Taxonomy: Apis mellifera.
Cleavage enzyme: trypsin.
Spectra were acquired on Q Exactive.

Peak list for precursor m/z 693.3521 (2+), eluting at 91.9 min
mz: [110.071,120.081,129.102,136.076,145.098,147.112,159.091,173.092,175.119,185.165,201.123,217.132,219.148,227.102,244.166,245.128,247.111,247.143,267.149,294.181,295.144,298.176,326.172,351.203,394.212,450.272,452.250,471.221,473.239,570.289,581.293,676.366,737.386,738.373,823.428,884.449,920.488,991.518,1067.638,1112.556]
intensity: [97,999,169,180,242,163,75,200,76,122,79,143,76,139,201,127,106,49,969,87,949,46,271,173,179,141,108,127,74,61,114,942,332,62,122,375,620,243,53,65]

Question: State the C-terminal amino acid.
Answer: Lysine [K].

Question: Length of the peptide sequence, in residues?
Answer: Residue count: 13.

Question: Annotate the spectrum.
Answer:
120.081,Imm-F
884.449,y8
737.386,y7
145.098,a2
173.092,b2
129.102,y1-H2O
147.112,y1
581.293,y5
452.250,y4
294.181,y2
1112.556,y10

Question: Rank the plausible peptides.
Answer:
1) TATDLFGVEGTFK, probability 99%

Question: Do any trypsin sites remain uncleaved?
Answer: Zero.

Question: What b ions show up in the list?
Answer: b2.

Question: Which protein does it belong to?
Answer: Uncharacterized protein LOC413056 (LOC413056, A0A7M7MY60), residues 700 to 712.